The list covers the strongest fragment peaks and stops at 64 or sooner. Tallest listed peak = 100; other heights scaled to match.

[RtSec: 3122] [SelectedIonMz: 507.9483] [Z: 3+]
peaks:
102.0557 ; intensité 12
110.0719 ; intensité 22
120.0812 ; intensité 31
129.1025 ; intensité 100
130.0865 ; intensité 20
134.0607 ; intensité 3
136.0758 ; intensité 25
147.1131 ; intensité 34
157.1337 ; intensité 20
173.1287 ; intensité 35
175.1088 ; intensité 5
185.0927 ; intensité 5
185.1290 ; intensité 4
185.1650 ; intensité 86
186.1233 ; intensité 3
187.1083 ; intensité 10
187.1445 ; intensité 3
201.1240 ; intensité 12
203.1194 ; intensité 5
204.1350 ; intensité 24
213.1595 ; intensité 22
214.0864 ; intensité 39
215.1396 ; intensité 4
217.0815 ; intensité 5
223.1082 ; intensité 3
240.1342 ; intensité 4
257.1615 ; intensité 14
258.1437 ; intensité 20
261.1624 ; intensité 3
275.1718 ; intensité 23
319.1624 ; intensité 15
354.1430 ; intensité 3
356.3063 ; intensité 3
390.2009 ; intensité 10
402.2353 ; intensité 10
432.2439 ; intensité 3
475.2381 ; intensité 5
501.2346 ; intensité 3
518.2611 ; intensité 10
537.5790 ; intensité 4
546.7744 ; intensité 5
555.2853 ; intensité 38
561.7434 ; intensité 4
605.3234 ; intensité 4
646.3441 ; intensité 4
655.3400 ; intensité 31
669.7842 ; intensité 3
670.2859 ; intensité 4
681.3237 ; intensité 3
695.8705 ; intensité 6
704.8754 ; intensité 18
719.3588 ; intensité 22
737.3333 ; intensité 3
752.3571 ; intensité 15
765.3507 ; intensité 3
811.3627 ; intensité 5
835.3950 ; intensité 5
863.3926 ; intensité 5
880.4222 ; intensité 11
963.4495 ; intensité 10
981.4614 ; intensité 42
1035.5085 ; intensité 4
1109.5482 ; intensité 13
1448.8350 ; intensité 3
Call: IVTVKTQAYQDQK (secure, 99%)
Molecular formula: C67H112N18O22; Precursor error: +2.1 ppm; Explained intensity: 66%; Bonds covered: 11 of 12; Protein match: Phosphoglucomutase-1 (PGM1, P36871); Residues: 4-16; Species: Homo sapiens; Observed mass: 1520.823 Da
Ions assigned: y_1 (147.11); y_2 (275.17); y_3 (390.20); y_4 (518.26); y_5 (681.32); y_6 (752.36); y_7 (880.42); y_8 (981.46); y_9 (1109.55); y_9++ (555.29); y_11++ (655.34); y_12++ (704.88); b_2 (213.16); y_1-H2O (129.10); y_1-NH3 (130.09); y_2-H2O (257.16); y_2-NH3 (258.14); y_4-NH3 (501.23); y_7-NH3 (863.39); y_8-H2O (963.45); y_9-NH3++ (546.77); y_11-H2O++ (646.34); y_12-H2O++ (695.87); a_2 (185.17); int(VT-CO) (173.13); int(VT) (201.12); immonium Y (136.08)

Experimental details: Origin (species): Homo sapiens. Experimental condition: method: Q Exactive, LC-MS/MS. Proteolysis: trypsin. How were the ions fragmented? By HCD.